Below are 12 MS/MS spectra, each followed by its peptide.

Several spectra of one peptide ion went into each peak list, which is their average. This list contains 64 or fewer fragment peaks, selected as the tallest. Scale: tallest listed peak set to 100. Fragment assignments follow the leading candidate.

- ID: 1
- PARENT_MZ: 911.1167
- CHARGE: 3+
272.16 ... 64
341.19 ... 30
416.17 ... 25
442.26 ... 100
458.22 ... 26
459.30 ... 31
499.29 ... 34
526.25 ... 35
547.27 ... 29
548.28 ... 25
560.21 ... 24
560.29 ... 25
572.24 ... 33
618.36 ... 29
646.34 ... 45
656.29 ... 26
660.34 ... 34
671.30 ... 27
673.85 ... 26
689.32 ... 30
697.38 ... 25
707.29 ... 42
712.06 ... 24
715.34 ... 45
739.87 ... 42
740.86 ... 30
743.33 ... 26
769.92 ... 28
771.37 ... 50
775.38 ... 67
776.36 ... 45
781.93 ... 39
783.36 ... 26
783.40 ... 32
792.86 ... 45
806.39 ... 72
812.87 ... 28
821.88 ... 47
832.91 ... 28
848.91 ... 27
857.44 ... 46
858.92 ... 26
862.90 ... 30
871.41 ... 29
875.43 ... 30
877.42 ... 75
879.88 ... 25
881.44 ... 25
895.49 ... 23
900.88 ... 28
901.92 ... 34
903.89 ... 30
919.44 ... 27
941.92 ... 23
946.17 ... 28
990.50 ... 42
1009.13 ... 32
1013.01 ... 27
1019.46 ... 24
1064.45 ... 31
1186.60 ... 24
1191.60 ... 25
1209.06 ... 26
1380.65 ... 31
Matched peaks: y6 = 806.39, y7 +A = 877.42, y8 +L = 990.50, b3 +RPS = 341.19, b15++ = 771.37, b16++ +T = 821.88, b17++ +V = 871.41, b20++ +LAV = 1013.01, y11-H2O++ = 660.34, b16-H2O++ = 812.87, b17-NH3++ = 862.90, b18-NH3++ = 919.44
Call: RPSPEGTGEPAVESFTVLAVEC[+57.0215]DKR (0.90)
Calculated mass: 2730.3283 Da

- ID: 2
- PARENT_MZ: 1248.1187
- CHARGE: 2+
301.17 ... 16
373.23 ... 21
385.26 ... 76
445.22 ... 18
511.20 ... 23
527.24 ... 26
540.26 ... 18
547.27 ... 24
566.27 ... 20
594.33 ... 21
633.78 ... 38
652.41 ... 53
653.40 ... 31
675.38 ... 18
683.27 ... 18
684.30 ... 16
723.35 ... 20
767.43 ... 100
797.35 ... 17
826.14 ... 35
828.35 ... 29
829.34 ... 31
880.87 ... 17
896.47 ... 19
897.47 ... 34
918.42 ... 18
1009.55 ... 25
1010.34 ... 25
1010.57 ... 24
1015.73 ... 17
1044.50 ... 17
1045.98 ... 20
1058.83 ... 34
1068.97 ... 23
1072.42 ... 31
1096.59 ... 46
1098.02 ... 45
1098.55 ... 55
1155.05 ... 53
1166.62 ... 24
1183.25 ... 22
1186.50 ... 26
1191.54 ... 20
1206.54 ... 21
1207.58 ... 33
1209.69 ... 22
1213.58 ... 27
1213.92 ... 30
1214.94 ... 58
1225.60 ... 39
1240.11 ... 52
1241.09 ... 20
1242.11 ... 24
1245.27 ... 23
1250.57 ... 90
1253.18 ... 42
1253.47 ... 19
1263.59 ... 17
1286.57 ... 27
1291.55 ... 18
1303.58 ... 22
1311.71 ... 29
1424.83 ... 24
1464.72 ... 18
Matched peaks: y3 +PIR = 385.26, y6 +PAV = 652.41, y7 +D = 767.43, y8 +E = 896.47, y9 +I = 1009.55, y10 +S = 1096.59, y11 +L = 1209.69, y19++ = 1098.02, y20++ +N = 1155.05, b5 = 527.24, b7 +WD = 828.35, b9 +DE = 1072.42, y6 13C = 653.40, y9 13C = 1010.57
Call: SVNPEWDDELTLSIEDPAVPIR (0.99)
Calculated mass: 2494.2227 Da

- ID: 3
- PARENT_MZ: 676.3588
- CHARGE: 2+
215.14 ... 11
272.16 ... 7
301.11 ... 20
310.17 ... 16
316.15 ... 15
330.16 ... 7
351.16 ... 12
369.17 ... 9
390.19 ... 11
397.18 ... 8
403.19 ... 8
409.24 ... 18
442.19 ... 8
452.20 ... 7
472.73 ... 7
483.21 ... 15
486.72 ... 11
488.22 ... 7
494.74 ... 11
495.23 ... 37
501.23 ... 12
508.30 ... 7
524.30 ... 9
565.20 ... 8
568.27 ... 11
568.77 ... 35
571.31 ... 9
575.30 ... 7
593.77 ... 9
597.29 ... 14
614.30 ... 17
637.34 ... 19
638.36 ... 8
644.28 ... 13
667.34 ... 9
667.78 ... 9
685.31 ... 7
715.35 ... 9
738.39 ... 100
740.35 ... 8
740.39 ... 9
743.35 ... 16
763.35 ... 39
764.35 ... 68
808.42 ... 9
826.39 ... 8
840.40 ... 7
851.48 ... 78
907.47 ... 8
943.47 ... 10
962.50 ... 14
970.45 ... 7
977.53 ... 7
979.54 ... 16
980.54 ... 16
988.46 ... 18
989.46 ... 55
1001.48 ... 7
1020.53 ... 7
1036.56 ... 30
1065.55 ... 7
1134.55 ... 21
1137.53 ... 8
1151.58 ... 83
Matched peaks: y2 +YK = 310.17, y3 +V = 409.24, y4 +V = 508.30, y5 +E = 637.34, y6 +T = 738.39, y7 +I = 851.48, y8 +Q = 979.54, y9 +G = 1036.56, y10 +D = 1151.58, b3 +SLD = 316.15, b5 +GQ = 501.23, b6 +I = 614.30, b7 +T = 715.35, b9 +EV = 943.47, y8-NH3 = 962.50, y10-NH3 = 1134.55, b5-H2O = 483.21, b6-NH3 = 597.29, b8-H2O = 826.39, p-H2O++ = 667.34, int(DGQ) = 301.11, int(TEV) = 330.16, y5 13C = 638.36, y8 13C = 980.54
Call: SLDGQITEVVYK (0.99)
Calculated mass: 1350.7031 Da

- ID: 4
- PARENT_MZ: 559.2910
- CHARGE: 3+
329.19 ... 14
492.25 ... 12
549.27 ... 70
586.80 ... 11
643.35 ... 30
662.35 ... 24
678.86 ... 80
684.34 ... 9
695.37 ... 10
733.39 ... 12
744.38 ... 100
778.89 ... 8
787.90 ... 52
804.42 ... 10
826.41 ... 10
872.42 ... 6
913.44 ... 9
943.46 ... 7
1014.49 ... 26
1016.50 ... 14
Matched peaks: y3 +PGR = 329.19, y4 +Y = 492.25, y5 +G = 549.27, y6 +L = 662.35, y7 +A = 733.39, y8 +A = 804.42, y10 +PD = 1016.50, y11++ +R = 586.80, y12++ +L = 643.35, y13++ +A = 678.86, y14++ +M = 744.38, y15++ +S = 787.90, b8 = 872.42, b9 +A = 943.46, b10 +A = 1014.49, y15-H2O++ = 778.89
Call: TSMALRPDAALGYPGR (0.99)
Calculated mass: 1674.8512 Da

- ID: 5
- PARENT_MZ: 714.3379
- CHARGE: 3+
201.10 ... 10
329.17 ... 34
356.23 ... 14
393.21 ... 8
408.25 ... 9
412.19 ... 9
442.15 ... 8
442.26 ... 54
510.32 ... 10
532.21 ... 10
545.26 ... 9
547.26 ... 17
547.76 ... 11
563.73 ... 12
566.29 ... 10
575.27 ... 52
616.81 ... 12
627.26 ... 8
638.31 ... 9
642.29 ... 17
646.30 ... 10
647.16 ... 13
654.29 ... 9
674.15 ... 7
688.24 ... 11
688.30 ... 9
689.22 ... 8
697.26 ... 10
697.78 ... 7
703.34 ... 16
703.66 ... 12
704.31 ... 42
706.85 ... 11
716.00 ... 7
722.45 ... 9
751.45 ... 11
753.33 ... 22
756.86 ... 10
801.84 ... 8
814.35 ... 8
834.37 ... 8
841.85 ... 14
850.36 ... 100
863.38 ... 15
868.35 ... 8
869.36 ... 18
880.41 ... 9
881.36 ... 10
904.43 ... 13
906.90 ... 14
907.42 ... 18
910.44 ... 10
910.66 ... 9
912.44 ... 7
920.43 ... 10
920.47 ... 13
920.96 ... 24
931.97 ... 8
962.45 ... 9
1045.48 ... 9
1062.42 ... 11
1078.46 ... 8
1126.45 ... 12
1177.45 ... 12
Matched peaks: y5 = 575.27, y6 +E = 704.31, y9 +DDQ = 1062.42, y10 +D = 1177.45, y13++ +LQS = 753.33, y14++ +P = 801.84, y15++ +P = 850.36, y16++ +L = 906.90, b3 +SQL = 329.17, b4 +L = 442.26, y7-H2O = 814.35, y12-NH3++ = 688.24, y15-NH3++ = 841.85, int(PPLQSD) = 638.31
Call: SQLLPPLQSDDDQEPSSRE (0.90)
Calculated mass: 2139.9920 Da

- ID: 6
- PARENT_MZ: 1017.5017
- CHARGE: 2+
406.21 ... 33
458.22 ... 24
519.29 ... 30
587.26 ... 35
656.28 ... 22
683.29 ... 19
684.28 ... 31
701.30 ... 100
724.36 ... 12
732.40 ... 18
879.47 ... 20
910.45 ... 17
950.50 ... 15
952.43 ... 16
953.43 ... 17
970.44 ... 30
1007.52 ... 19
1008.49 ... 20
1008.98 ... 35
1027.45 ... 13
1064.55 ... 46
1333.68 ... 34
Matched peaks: y3 +QMK = 406.21, y4 +I = 519.29, y6 +NV = 732.40, y7 +F = 879.47, y8 +A = 950.50, y9 +G = 1007.52, y10 +G = 1064.55, y13 +PTA = 1333.68, y14++ +N = 724.36, b4 = 458.22, b5 +E = 587.26, b6 +N = 701.30, b9 +PTA = 970.44, b10 +G = 1027.45, b6-H2O = 683.29, b6-NH3 = 684.28, b9-H2O = 952.43, p-H2O++ = 1008.49, p-NH3++ = 1008.98, b9-H2O 13C = 953.43
Call: TNLEENPTAGGAFNVIQMK (0.99)
Calculated mass: 2032.9888 Da

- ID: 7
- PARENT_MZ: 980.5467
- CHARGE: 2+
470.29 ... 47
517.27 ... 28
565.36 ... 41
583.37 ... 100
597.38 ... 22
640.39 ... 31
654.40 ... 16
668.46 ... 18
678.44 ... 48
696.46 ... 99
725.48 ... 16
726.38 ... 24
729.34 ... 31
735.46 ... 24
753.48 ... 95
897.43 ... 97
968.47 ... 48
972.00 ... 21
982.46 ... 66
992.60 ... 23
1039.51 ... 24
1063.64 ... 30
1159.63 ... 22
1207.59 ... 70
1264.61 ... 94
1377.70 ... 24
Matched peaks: y5 = 517.27, y7 +PD = 729.34, y9 +PA = 897.43, y10 +A = 968.47, y11 +A = 1039.51, y13 +PA = 1207.59, y14 +G = 1264.61, y15 +L = 1377.70, b5 = 470.29, b6 +L = 583.37, b7 +L = 696.46, b8 +G = 753.48, b11 +PAA = 992.60, b12 +A = 1063.64, b6-H2O = 565.36, b7-H2O = 678.44, b8-H2O = 735.46, a7 = 668.46, a8 = 725.48
Call: SVLVALLGPAAAPAPDPTGSR (0.90)
Calculated mass: 1959.0789 Da

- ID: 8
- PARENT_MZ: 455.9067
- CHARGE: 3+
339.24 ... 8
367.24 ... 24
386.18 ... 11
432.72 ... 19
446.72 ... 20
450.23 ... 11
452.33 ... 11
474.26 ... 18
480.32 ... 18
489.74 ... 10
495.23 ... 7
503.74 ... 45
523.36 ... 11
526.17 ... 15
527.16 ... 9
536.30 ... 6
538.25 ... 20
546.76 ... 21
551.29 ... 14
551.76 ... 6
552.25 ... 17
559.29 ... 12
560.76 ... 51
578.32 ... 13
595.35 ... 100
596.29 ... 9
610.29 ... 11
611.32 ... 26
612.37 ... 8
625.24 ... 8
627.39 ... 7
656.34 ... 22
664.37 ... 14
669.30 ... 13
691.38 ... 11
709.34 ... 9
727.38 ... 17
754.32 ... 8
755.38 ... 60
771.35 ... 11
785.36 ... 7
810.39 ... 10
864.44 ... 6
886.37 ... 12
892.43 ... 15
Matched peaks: y4 = 474.26, y5 +H = 611.32, y6 +C[+57.0215] = 771.35, y6++ = 386.18, y7 +D = 886.37, b3 +RPL = 367.24, b4 +L = 480.32, b5 +D = 595.35, b6 +C[+57.0215] = 755.38, b7 +H = 892.43, b7++ = 446.72, b8++ +N = 503.74, b9++ +N = 560.76, b10++ +V = 610.29, y6-NH3 = 754.32, y10-H2O++ = 596.29, b5-NH3 = 578.32, b8-NH3++ = 495.23, b9-H2O++ = 551.76, b9-NH3++ = 552.25, a3 = 339.24, a4 = 452.33, a6 = 727.38, a7 = 864.44, p-NH3+++ = 450.23, int(C[+57.0215]HNN) = 526.17, int(DC[+57.0215]HN) = 527.16
Call: RPLLDC[+57.0215]HNNVK (0.99)
Calculated mass: 1364.6983 Da

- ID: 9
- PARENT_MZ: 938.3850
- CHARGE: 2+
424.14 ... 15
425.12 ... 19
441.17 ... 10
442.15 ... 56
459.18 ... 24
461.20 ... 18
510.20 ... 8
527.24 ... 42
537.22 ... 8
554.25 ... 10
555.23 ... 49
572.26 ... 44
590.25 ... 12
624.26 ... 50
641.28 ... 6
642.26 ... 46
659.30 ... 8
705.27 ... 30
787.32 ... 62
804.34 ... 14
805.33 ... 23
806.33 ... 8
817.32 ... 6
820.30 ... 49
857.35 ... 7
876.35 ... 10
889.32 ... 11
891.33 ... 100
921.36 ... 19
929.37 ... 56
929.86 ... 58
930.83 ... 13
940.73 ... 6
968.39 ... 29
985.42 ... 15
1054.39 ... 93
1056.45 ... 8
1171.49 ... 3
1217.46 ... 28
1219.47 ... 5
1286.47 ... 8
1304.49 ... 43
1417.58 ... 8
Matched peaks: y4 = 461.20, y5 +E = 590.25, y6 +D = 705.27, y7 +D = 820.30, y8 +A = 891.33, y9 +Y = 1054.39, y10 +Y = 1217.46, y11 +S = 1304.49, y12 +I = 1417.58, y14++ +SE = 817.32, b4 = 459.18, b5 +I = 572.26, b6 +S = 659.30, b8 +YY = 985.42, b9 +A = 1056.45, b10 +D = 1171.49, b11 +D = 1286.47, b4-H2O = 441.17, b4-NH3 = 442.15, b5-H2O = 554.25, b5-NH3 = 555.23, b6-H2O = 641.28, b6-NH3 = 642.26, b7-H2O = 804.34, b7-NH3 = 805.33, b8-NH3 = 968.39, p-H2O++ = 929.37, p-NH3++ = 929.86, int(ISYY) = 527.24, b7-NH3 13C = 806.33
Call: QNSEISYYADDEDGNR (0.99)
Calculated mass: 1874.7555 Da

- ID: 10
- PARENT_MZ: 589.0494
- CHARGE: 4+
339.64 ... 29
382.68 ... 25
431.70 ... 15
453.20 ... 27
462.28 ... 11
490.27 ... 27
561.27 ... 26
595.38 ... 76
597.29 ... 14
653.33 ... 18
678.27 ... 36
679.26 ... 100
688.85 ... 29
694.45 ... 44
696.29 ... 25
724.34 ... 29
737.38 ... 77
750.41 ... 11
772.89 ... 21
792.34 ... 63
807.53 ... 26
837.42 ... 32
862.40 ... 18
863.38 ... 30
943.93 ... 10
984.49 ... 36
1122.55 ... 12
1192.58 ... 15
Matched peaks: y6 = 724.34, y7 +L = 837.42, y8 +F = 984.49, y9++ +H = 561.27, y10 +A = 1192.58, y11++ +I = 653.33, y12++ +A = 688.85, y13++ +P = 737.38, y14++ +A = 772.89, b6 = 696.29, b6-H2O = 678.27, b6-NH3 = 679.26, b6-H2O++ = 339.64, b7-NH3 = 792.34, b8-H2O = 862.40, b8-NH3 = 863.38, b8-H2O++ = 431.70, b17-NH3++ = 943.93, int(SLDH) = 453.20, int(PAIAH) = 490.27
Call: QSLDHDIAPAIAHFLNC[+57.0215]FVGK (0.99)
Calculated mass: 2352.1685 Da

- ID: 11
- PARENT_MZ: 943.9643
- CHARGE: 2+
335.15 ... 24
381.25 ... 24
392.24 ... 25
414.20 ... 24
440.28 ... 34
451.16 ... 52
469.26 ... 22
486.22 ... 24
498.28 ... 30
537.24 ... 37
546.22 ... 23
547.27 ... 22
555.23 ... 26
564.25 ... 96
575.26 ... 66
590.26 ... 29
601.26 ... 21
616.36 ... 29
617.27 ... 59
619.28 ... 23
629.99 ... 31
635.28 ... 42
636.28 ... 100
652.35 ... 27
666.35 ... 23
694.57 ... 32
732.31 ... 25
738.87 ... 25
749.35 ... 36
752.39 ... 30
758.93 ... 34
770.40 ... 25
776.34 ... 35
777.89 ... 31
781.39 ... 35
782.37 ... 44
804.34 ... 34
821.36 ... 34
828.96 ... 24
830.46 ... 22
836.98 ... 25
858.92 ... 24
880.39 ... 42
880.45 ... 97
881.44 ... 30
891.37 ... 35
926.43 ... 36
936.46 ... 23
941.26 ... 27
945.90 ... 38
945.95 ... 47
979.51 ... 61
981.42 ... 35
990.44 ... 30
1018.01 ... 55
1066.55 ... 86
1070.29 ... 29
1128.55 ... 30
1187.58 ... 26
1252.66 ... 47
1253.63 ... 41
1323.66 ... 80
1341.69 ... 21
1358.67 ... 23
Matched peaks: y6 = 652.35, y7 +E = 781.39, y8 +V = 880.45, y9 +V = 979.51, y10 +S = 1066.55, y11 +W = 1252.66, y12 +A = 1323.66, b4 = 451.16, b5 +L = 564.25, b6 +A = 635.28, b7 +W = 821.36, b5-H2O = 546.22, b6-H2O = 617.27, y8 13C = 881.44
Call: SMTMLAWSVVEFGGLMK (0.99)
Calculated mass: 1885.9140 Da

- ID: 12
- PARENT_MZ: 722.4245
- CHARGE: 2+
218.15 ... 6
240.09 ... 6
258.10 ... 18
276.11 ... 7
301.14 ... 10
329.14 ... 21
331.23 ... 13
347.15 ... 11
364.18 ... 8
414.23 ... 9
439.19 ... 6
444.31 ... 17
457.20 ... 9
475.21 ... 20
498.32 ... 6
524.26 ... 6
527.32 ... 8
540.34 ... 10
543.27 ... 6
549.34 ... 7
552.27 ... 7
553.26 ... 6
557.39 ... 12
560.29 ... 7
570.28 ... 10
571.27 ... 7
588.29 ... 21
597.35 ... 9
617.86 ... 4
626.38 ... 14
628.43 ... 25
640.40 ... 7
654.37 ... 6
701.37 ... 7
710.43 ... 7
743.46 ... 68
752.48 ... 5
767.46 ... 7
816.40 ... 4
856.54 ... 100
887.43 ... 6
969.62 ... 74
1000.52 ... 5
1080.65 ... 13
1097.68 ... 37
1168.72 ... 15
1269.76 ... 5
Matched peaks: y2 +AK = 218.15, y3 +L = 331.23, y4 +L = 444.31, y5 +L = 557.39, y6 +A = 628.43, y7 +D = 743.46, y8 +L = 856.54, y9 +L = 969.62, y10 +Q = 1097.68, y10++ = 549.34, y11 +A = 1168.72, y12 +T = 1269.76, b3 +SST = 276.11, b4 +A = 347.15, b5 +Q = 475.21, b6 +L = 588.29, b7 +L = 701.37, b8 +D = 816.40, b9 +A = 887.43, b10 +L = 1000.52, y10-NH3 = 1080.65, y10-H2O++ = 540.34, y12-H2O++ = 626.38, b3-H2O = 258.10, b4-H2O = 329.14, b5-H2O = 457.20, b6-H2O = 570.28, a6 = 560.29, int(TAQ) = 301.14, int(TAQL) = 414.23
Call: SSTAQLLDALLLAK (0.99)
Calculated mass: 1442.8344 Da

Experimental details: Biological source: Zea mays. Fragmented by CID.